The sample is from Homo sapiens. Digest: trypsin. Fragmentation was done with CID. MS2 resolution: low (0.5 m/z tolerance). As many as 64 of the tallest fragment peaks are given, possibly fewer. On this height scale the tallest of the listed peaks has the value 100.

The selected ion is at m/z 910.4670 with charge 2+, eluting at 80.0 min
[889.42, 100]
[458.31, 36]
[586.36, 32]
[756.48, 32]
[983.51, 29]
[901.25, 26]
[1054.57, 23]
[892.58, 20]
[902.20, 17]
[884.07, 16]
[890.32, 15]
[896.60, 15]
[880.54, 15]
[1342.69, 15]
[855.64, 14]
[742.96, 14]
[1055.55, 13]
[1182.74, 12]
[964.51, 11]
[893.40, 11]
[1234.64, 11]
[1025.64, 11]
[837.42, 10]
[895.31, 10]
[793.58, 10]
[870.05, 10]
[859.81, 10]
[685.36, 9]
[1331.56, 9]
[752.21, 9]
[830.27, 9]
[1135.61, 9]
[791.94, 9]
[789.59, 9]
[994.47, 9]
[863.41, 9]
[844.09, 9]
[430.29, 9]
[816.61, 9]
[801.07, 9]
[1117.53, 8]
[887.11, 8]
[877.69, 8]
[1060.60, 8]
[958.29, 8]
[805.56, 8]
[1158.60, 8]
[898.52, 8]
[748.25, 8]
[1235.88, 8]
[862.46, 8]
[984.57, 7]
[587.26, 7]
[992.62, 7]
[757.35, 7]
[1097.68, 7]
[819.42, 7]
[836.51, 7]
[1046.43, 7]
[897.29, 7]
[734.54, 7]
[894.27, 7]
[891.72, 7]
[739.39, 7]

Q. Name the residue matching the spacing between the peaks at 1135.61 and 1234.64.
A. The distance between the peaks is 99.03, which fits the residue mass of valine (V), 99.07.

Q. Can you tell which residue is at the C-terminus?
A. Arginine [R].

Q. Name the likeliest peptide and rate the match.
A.
- AYTAAC[Carbamidomethyl]QAAGVAVKPWR 0.99

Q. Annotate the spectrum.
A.
mz,ion
458.31,y3
586.36,y4
587.26,y4+i
685.36,y5
739.39,y6-17
742.96,y14(2+)
748.25,b7-18
756.48,y6
757.35,y6+i
793.58,y15(2+)
819.42,b8-18
837.42,b8
855.64,y7
983.51,y9
984.57,y9+i
1046.43,b11-18
1054.57,y10
1055.55,y10+i
1117.53,b12-18
1135.61,b12
1182.74,y11
1234.64,b13
1342.69,y12